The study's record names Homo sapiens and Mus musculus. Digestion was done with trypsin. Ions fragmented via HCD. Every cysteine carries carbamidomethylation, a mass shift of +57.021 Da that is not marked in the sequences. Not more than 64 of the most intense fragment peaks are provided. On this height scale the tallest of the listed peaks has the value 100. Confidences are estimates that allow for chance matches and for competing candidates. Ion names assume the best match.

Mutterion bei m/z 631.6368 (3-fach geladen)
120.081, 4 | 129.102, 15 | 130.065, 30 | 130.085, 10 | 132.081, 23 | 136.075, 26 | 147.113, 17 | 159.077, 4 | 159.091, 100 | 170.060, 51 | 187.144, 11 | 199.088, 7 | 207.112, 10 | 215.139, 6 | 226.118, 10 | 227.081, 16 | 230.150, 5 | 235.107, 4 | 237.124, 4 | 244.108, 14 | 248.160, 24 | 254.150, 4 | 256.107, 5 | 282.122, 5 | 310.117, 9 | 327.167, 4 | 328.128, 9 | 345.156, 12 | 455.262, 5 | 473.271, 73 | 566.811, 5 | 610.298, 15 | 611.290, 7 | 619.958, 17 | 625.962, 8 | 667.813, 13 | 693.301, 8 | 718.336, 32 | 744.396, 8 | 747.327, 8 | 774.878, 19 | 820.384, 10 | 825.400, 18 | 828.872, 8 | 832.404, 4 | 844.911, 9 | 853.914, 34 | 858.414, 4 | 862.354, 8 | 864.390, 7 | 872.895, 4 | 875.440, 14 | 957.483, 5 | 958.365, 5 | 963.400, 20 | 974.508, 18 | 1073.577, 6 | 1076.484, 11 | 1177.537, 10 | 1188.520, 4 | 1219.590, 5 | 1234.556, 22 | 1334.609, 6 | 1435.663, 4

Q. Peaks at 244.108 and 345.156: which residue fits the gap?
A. Gap of 101.048 observed, consistent with residue mass 101.048 for threonine (T).

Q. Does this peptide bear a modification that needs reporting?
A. No, there is none to report.

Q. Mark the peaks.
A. 129.102 y1-H2O; 130.085 y1-NH3; 147.113 y1; 159.091 Imm-W; 230.150 y2-H2O; 244.108 b2; 248.160 y2; 345.156 b3; 610.298 y10++; 625.962 precursor-NH3+++; 667.813 y11++; 718.336 y12++; 774.878 y13++; 825.400 y14++; 844.911 y15-H2O++; 853.914 y15++; 1219.590 y10; 1334.609 y11; 1435.663 y12

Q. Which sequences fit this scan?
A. WGTLTDCVVMRDPNTK (prob. 0.99)

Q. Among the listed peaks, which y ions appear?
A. y1, y2, y10, y11, y12, y13, y14 and y15.

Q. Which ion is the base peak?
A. The signal at m/z 159.091 corresponds to Imm-W, namely the immonium ion of tryptophan.